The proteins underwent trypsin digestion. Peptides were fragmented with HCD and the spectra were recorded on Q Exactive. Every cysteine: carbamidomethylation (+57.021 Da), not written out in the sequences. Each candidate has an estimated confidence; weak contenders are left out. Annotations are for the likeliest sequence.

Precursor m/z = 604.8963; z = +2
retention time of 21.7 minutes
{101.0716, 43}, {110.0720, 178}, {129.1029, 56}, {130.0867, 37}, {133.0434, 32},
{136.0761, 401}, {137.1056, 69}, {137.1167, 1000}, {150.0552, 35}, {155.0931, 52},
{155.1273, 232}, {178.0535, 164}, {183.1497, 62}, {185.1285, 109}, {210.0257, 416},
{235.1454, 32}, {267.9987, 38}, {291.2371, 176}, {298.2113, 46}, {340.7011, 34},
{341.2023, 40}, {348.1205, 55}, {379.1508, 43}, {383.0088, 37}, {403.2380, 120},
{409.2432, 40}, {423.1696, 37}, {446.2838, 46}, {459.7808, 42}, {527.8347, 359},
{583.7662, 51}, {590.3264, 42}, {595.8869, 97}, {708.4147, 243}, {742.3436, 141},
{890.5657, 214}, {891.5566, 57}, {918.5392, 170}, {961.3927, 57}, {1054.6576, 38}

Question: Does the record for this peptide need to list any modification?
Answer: Yes, report a heavy SILAC label on R1, a heavy SILAC label on K5, a heavy SILAC label on K8 and a heavy SILAC label on K9.

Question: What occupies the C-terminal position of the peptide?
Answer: Lysine, written K.

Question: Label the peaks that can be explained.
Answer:
136.0761,Imm-Y
137.1167,y1-H2O+
155.1273,y1+
291.2371,y2+
403.2380,b6++
409.2432,b3+
459.7808,b7++
527.8347,b8++
595.8869,prec-H2O++
708.4147,b5+
1054.6576,b8+

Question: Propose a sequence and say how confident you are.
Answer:
1) R(+10)LEYK(+8)PIK(+8)K(+8) (firm, 99%)

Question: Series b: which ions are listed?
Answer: b3, b5, b6, b7 and b8.

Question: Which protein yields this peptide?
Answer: Pyruvate carboxylase, mitochondrial (PC, P11498, Homo sapiens), residues 31 to 39.

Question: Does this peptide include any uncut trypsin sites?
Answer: None present.

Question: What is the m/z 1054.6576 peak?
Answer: Identity of m/z 1054.6576: b8+ - the first 8 residues (RLEYKPIK), charge 1+.